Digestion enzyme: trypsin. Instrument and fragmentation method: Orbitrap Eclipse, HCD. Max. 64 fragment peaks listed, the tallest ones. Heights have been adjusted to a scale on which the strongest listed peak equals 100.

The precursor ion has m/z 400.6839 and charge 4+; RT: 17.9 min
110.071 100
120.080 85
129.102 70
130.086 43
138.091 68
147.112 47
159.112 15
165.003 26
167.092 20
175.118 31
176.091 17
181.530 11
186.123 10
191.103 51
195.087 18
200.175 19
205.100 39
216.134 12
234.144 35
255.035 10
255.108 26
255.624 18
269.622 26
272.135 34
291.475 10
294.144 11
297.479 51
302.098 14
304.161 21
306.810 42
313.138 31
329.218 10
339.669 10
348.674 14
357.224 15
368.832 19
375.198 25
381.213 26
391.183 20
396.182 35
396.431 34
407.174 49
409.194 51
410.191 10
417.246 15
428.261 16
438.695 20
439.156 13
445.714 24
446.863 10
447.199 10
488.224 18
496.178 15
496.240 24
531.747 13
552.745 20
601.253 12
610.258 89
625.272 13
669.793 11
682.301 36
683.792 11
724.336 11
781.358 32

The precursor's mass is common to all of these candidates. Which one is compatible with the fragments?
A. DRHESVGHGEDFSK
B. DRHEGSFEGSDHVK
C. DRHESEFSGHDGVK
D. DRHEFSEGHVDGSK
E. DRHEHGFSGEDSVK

Choose A, DRHESVGHGEDFSK. In terms of matched b and y ions, the counts are 23 for A, 8 for B, 9 for C, 8 for D and 6 for E.

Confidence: firm
Fragment annotation: immonium H at 110.071, immonium F at 120.080, y1-H2O+ at 129.102, y1-NH3+ at 130.086, y1+ at 147.112, internal GH-CO at 167.092, internal GH at 195.087, b3++ at 205.100, y2-H2O+ at 216.134, y2+ at 234.144, b2-NH3+ at 255.108, b4++ at 269.622, b2+ at 272.135, internal GED at 302.098, b8+++ at 306.810, b5++ at 313.138, b10+++ at 368.832, y3+ at 381.213, b7++ at 391.183, precursor-H2O++++ at 396.182, precursor-NH3++++ at 396.431, b11+++ at 407.174, b3+ at 409.194, y8++ at 438.695, internal HGED at 439.156, b9++ at 488.224, y4+ at 496.240, y10++ at 531.747, b10++ at 552.745, b11-H2O++ at 601.253, b11++ at 610.258, b5+ at 625.272, y6+ at 682.301, b12++ at 683.792, b6+ at 724.336, b7+ at 781.358